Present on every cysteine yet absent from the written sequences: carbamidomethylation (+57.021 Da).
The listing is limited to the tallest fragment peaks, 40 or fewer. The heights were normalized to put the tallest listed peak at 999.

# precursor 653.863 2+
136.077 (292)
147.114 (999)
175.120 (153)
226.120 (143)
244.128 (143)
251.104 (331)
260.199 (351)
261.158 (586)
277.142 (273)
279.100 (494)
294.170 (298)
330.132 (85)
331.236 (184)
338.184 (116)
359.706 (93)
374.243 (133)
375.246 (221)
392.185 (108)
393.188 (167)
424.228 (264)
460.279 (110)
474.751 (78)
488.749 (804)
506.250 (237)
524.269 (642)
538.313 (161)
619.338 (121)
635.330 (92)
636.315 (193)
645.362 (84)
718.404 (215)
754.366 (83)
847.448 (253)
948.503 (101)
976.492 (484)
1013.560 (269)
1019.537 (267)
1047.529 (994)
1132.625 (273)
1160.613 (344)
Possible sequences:
- HRPDLVEEAIK, probability 99%
PTMs: none | Neutral mass: 1305.711 Da | Cleavage: one end was not made by the enzyme | Residues whose order the peaks leave open: H1-R2, P3-D4
Peak labels: y1 at 147.114; y2 at 260.199; y3 at 331.236; y4 at 460.279; y9 at 1013.560; b2 at 294.170; b4 at 506.250; b5 at 619.338; b6 at 718.404; b6(2+) at 359.706; b7 at 847.448; b7(2+) at 424.228; b8 at 976.492; b8(2+) at 488.749; b9 at 1047.529; b9(2+) at 524.269; b10 at 1160.613; b2-NH3 at 277.142; a8 at 948.503; a9 at 1019.537; a10 at 1132.625; internal-EEA at 330.132

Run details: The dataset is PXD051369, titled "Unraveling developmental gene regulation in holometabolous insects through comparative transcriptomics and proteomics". Source species: Bombyx mori. Experimental condition: material: whole animal; time: egg, freshly laid (white); stage: egg. The proteins had been digested by trypsin. Fragmentation by HCD; spectra measured on Orbitrap Exploris 480.